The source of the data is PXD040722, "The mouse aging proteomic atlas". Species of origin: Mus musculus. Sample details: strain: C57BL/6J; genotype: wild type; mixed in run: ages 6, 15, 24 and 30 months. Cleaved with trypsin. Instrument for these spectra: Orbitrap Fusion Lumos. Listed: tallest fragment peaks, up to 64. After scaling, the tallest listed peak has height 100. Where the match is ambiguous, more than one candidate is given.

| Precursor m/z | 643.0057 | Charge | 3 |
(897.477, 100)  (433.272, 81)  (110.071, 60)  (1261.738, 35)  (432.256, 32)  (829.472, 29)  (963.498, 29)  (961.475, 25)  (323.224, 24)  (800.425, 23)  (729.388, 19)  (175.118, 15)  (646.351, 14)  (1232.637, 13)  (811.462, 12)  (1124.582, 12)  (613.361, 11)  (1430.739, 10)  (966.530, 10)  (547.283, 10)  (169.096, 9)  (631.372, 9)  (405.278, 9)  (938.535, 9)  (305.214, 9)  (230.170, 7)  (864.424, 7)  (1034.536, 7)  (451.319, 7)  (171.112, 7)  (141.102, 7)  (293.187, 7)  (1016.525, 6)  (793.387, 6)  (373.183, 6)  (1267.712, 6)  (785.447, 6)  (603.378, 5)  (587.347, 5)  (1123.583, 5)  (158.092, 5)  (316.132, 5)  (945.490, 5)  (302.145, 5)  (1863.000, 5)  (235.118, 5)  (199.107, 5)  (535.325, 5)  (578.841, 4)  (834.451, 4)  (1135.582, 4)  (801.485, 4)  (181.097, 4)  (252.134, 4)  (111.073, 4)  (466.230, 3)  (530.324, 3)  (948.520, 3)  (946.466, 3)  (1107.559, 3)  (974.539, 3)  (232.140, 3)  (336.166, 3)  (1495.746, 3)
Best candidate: [TMTpro]-QPTPTHPAM[Oxidation]VDLSGR
Estimated confidence: 0.99
Formula: C76[13C]7H136N22[15N]2O26S | Theoretical neutral mass: 1925.9954 Da | Precursor error: -0.1 ppm | Share of listed intensity explained: 75%
Peaks accounted for: 110.071 [imm(H)] | 111.073 [imm(H) 13C] | 141.102 [PA-CO internal] | 158.092 [y1-NH3] | 169.096 [PA internal] | 171.112 [PT-CO internal] | 175.118 [y1] | 181.097 [PT-H2O internal] | 199.107 [PT internal] | 232.140 [y2] | 235.118 [HP internal] | 302.145 [y3-NH3] | 305.214 [whole tag] | 316.132 [PAM[Oxidation] internal] | 336.166 [PTH internal] | 405.278 [a1] | 432.256 [y4] | 433.272 [b1] | 530.324 [b2] | 547.283 [y5] | 603.378 [a3] | 613.361 [b3-H2O] | 631.372 [b3] | 646.351 [y6] | 729.388 [y7-CH4SO] | 793.387 [y7] | 800.425 [y8-CH4SO] | 811.462 [b5-H2O] | 829.472 [b5] | 864.424 [y8] | 897.477 [y9-CH4SO] | 938.535 [a6] | 948.520 [b6-H2O] | 961.475 [y9] | 966.530 [b6] | 1034.536 [y10-CH4SO] | 1135.582 [y11-CH4SO] | 1232.637 [y12-CH4SO] | 1430.739 [y14-CH4SO] | 1495.746 [b11]